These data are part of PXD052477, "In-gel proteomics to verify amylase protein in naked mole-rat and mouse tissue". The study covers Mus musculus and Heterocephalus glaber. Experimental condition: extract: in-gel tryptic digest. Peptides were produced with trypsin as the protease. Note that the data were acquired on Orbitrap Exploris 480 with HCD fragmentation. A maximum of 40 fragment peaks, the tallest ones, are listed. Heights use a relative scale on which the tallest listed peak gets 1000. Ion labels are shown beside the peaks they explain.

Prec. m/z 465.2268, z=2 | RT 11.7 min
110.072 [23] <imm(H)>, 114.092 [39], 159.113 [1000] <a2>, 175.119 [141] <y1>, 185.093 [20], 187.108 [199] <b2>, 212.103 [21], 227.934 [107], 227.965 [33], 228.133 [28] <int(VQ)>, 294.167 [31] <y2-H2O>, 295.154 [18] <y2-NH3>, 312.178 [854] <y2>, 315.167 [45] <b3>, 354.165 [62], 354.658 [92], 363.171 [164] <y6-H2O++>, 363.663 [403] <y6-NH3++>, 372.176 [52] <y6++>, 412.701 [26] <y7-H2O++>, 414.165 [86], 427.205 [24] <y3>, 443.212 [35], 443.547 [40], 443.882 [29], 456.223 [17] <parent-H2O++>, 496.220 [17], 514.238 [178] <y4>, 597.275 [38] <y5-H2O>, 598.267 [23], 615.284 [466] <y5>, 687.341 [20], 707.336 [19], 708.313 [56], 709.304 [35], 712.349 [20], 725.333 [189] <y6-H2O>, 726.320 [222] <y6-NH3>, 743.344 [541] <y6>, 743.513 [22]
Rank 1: SVQTSDHR
Posterior probability: 0.99
PTMs: none
Chemical formula: C36H60N14O15
Calculated monoisotopic mass: 928.4363 Da
Mass error: +3.0 ppm
Matched intensity: 86%
Backbone bonds with an ion: 6 of 7
Precursor neutral mass: 928.439 Da
Peptide ends: one end was not made by the enzyme
Order taken from the database: S1-V2